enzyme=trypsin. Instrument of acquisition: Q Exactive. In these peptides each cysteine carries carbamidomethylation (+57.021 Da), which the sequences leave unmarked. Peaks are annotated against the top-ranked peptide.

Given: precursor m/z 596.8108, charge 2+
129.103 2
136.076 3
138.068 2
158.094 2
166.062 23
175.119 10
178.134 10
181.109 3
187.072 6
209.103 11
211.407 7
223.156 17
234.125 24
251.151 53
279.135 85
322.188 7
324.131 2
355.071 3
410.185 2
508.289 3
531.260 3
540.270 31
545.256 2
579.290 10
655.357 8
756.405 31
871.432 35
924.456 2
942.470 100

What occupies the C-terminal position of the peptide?
R (arginine).

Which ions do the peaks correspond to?
y1 = 175.119, y4 = 508.289, y5 = 655.357, y6 = 756.405, y7 = 871.432, y8 = 942.470, y9^2+ = 540.270, b2 = 251.151, b3 = 322.188, y1-NH3 = 158.094, y8-H2O = 924.456, y9-H2O^2+ = 531.260, a2 = 223.156, internal HA-CO = 181.109, internal AD = 187.072, internal HA = 209.103, internal HAD = 324.131, Y immonium = 136.076

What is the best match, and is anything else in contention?
LHADTFYVAR
How sure: 0.99

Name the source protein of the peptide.
HIT domain-containing protein (BruAb1_0035, Q57FX9), residues 10 to 19.